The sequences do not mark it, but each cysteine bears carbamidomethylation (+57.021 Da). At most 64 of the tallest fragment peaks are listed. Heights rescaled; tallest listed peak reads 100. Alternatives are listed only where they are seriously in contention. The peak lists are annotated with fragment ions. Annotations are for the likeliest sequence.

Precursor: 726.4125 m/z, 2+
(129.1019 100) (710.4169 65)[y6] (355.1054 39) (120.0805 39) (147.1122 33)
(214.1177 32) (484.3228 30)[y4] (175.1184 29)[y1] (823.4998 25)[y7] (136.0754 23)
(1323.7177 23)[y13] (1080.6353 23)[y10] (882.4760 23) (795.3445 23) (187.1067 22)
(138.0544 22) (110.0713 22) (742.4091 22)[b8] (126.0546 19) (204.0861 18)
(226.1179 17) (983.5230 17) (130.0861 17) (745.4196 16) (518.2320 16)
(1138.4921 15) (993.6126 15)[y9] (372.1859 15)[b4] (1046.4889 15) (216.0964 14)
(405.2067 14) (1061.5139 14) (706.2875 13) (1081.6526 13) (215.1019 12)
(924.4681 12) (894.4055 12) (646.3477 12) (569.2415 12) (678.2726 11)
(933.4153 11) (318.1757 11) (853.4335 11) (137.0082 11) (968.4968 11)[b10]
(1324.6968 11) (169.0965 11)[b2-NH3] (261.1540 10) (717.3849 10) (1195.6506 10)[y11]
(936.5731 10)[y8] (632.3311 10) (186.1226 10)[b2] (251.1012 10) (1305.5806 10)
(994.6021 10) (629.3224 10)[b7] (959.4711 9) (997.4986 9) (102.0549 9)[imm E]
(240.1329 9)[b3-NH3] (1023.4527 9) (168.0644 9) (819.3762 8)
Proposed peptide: KGADSGLLPEPVIR, probability 99%
PTMs: none; Formula: C64H110N18O20; Precursor mass error: -2.7 ppm; Explained intensity: 28%; Cleavages seen: 10 of 13; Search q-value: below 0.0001; Precursor neutral mass: 1450.810 Da; Residues whose order the peaks leave open: P9-E10, P11-I13

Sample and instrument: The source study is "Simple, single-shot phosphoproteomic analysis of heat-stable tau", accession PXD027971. Species listed for the study: Macaca mulatta and Rattus norvegicus. Sample conditions: material: dorsolateral prefrontal cortex; time: 19.5 years of age; age group: aged, low tau phosphorylation; extract: heat-stable fraction, total lysate (unenriched). The proteins had been digested by trypsin. Instrument | Q Exactive.